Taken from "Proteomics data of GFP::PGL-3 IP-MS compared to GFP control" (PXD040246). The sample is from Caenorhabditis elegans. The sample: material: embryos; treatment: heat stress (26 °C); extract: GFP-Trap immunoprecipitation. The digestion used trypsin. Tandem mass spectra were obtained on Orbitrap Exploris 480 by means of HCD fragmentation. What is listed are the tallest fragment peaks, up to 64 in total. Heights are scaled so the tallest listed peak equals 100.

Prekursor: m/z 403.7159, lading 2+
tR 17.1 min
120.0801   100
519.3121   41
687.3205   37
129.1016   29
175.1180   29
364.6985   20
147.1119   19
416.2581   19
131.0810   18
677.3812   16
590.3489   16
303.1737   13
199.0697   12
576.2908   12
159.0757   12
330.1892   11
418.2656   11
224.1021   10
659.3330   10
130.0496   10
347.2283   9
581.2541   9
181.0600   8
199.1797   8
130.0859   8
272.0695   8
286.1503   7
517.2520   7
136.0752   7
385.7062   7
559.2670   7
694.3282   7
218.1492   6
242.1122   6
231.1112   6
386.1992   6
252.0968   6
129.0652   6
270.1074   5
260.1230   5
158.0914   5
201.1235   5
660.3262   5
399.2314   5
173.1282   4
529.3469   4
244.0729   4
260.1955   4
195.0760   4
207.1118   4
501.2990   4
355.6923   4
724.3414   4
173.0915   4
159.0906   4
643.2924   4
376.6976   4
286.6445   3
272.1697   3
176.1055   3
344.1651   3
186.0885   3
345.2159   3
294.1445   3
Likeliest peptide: [+42.0106]-SSATASIK, 99%
Modifications: acetylation on the N-terminus
Cleavages seen: 7 of 7
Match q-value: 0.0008
Protein: NADP-dependent oxidoreductase domain-containing protein (C07D8.6, P91020)
Position in protein: 2-9
Matched peaks: 129.1016: y1-18 | 130.0496: b1 | 130.0859: y1-17 | 147.1119: y1 | 199.0697: b2-18 | 201.1235: y4-17^2+ | 260.1230: a3 | 260.1955: y2 | 270.1074: b3-18 | 330.1892: y7-18^2+ | 347.2283: y3 | 418.2656: y4 | 501.2990: y5-18 | 519.3121: y5 | 590.3489: y6 | 677.3812: y7